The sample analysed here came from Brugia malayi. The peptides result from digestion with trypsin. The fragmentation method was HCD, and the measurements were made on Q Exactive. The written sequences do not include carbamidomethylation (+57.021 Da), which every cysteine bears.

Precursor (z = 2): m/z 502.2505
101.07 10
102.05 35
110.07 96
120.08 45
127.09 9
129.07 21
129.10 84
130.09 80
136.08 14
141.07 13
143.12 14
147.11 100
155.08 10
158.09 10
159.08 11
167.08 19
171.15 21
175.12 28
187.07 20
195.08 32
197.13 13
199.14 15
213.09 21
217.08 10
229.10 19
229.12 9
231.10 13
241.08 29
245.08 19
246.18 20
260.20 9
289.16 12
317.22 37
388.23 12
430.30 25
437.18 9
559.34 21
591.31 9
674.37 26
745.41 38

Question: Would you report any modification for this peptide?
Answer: No reportable modification.

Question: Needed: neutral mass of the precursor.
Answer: With 1.00728 as the proton mass, (m/z − 1.00728) × 2 = 1002.486 Da.

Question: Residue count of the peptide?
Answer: Number of residues: 9.

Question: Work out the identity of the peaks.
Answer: 147.11 [y1 +K], 260.20 [y2 +L], 317.22 [y3 +G], 430.30 [y4 +L], 559.34 [y5 +E], 674.37 [y6 +D], 745.41 [y7 +A], 129.10 [y1-H2O], 130.09 [y1-NH3], 241.08 [b2-H2O], 102.05 [a1], 231.10 [a2]

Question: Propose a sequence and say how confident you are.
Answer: EEADELGLK
Certainty: 0.99

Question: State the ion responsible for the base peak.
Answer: m/z 147.11 = y1; the last residue (K), charge 1+.